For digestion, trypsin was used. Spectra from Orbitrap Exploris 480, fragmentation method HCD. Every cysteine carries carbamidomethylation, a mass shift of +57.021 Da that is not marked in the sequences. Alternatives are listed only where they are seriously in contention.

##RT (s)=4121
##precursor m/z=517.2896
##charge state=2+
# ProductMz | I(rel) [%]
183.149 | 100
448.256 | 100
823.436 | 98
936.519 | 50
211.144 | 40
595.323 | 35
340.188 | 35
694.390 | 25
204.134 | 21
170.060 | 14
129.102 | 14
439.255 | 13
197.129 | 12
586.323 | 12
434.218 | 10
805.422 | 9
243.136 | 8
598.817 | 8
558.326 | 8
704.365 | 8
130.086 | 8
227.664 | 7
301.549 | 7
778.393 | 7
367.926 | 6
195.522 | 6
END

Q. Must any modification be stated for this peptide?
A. No, nothing to report.

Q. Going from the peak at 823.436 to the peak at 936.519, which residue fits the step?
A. Measured gap 113.083 versus residue mass 113.084: a match to leucine or isoleucine (L/I).

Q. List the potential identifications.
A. PLEVFPFGK (0.99)

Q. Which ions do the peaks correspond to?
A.
204.134: y2+
448.256: y4+
595.323: y5+
694.390: y6+
823.436: y7+
936.519: y8+
211.144: b2+
340.188: b3+
439.255: b4+
586.323: b5+
129.102: y1-H2O+
130.086: y1-NH3+
805.422: y7-H2O+
183.149: a2+
558.326: a5+
243.136: int. LE

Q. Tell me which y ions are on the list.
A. y2, y4, y5, y6, y7 and y8.

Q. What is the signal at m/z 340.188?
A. mz=340.188; ion=b3+; description=the first 3 residues (PLE), charge 1+

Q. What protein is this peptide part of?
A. Complement receptor type 1 (CR1, P17927), residues 436 to 444.

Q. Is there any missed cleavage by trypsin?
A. No site was missed.